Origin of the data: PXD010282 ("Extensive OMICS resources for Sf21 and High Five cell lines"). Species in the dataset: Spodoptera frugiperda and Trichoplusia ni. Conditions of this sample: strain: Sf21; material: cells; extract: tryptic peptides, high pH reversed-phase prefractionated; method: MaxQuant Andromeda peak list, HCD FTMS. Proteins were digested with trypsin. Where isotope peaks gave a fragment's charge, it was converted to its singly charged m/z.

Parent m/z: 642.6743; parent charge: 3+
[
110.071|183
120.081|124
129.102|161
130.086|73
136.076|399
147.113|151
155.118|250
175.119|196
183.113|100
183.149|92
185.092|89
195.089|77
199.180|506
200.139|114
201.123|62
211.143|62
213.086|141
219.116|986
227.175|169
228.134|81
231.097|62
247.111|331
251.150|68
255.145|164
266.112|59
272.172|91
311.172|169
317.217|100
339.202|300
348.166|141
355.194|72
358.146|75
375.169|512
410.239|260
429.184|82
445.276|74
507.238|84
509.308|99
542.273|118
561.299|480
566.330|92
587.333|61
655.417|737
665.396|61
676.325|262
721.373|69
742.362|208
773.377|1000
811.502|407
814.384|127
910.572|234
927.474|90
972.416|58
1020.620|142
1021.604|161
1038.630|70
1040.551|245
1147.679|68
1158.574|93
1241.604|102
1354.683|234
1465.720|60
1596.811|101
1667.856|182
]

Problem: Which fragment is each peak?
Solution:
110.071,imm H
136.076,imm Y
175.119,y1
199.180,a2
227.175,b2
255.145,y2-NH3
272.172,y2
429.184,int AYGH
561.299,y5
676.325,y6
773.377,y7
1040.551,b10
1158.574,y11

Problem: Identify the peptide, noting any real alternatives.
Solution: LIAYGHLTGNIPDSTTPR
Assignment confidence: near certain, 99%